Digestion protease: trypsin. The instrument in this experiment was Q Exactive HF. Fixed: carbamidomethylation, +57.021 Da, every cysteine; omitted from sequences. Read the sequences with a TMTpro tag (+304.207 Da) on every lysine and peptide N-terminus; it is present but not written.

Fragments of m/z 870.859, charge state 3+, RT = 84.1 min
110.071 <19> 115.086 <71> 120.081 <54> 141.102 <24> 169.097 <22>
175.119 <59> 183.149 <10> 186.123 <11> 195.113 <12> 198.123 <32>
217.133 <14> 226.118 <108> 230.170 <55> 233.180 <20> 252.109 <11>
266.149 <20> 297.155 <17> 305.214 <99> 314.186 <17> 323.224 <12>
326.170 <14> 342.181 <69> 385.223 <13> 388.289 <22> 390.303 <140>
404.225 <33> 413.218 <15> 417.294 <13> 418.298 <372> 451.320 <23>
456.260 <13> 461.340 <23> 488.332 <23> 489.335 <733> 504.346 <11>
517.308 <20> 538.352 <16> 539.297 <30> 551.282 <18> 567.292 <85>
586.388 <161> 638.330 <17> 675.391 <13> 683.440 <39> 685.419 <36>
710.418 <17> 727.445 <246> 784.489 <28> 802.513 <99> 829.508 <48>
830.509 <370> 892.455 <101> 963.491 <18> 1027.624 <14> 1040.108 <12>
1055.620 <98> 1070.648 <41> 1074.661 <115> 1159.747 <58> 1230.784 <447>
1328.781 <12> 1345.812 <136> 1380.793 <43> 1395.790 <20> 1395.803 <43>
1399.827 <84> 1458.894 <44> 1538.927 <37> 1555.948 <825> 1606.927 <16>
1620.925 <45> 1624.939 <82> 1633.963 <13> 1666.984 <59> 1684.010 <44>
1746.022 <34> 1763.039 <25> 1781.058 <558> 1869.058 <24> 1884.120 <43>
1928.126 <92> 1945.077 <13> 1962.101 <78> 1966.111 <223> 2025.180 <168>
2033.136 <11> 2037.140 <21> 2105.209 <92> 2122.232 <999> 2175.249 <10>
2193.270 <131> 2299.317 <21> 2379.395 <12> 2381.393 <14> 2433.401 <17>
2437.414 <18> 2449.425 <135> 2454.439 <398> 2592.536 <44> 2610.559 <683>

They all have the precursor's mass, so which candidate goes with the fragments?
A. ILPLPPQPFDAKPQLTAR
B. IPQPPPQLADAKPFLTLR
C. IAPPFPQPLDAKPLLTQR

IAPPFPQPLDAKPLLTQR (C). The matched b and y ions number 3 for A, 3 for B and 23 for C.

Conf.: 99%
Fragment matches: 120.081 Imm-F | 141.102 AP-CO internal | 169.097 AP internal | 175.119 y1 | 195.113 PP internal | 198.123 PQ-CO internal | 226.118 PQ internal | 266.149 APP internal | 305.214 tag ion | 326.170 PLD internal | 342.181 PPF internal | 390.303 a1 | 404.225 y3 | 413.218 APPF internal | 418.298 b1 | 461.340 a2 | 489.335 b2 | 504.346 AK internal | 517.308 y4 | 551.282 PQPLD internal | 567.292 PPFPQ internal | 586.388 b3 | 683.440 b4 | 710.418 y6-NH3 | 727.445 y6 | 802.513 a5 | 829.508 PLDAK internal | 830.509 b5 | 1027.624 a7 | 1055.620 b7 | 1159.747 y7 | 1230.784 y8 | 1328.781 y9-NH3 | 1345.812 y9 | 1380.793 b10 | 1458.894 y10 | 1538.927 y11-NH3 | 1555.948 y11 | 1666.984 y12-NH3 | 1684.010 y12 | 1763.039 y13-H2O | 1781.058 y13 | 1884.120 b12 | 1928.126 y14 | 2025.180 y15 | 2105.209 y16-NH3 | 2122.232 y16 | 2175.249 y17-H2O | 2193.270 y17 | 2610.559 precursor